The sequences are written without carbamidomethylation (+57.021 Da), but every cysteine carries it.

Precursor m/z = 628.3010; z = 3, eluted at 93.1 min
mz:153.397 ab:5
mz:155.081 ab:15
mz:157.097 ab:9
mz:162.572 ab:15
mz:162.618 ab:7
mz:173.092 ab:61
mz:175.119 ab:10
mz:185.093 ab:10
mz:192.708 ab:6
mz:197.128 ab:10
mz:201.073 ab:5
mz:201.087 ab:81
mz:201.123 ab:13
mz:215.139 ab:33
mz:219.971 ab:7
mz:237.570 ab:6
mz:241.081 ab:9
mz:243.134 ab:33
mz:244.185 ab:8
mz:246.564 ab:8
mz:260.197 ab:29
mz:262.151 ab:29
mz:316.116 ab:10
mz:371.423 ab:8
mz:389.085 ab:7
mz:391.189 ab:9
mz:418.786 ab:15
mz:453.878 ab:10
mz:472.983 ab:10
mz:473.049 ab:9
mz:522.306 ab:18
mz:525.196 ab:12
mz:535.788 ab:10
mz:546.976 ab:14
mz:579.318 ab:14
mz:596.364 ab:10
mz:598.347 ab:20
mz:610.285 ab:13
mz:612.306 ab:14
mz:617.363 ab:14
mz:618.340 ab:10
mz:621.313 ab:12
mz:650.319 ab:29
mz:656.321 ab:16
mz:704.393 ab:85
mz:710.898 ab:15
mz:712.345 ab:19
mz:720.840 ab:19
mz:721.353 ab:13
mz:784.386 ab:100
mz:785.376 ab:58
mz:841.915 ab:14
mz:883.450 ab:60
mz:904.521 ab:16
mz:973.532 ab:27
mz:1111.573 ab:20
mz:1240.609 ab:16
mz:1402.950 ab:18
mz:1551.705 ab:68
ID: AELEEAEDLVHEEELK (confidence 99%)
Chemical formula: C80H127N19O33; Cleavages seen: 9 of 15; From protein: LOW QUALITY PROTEIN: microtubule-associated protein 1A-like (LOC113106275, A0A6P6PRR7)
Assigned peaks: a2 173.092 | b2 201.087 | int EL-CO 215.139 | int EL 243.134 | y2 260.197 | int AED 316.116 | int HEEE 525.196 | y11^2 656.321 | y12-NH3^2 712.345 | y12^2 720.840 | y6 784.386 | y13^2 785.376 | y14^2 841.915 | y7 883.450 | y9 1111.573 | y10 1240.609 | y13-H2O 1551.705

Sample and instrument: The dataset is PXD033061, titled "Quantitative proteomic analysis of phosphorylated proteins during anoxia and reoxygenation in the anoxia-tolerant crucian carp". Sample species: Carassius carassius. Recorded for this sample: material: brain; extract: phosphopeptides (TiO2 enrichment). Peptides were generated by digestion with trypsin. Instrument: Q Exactive.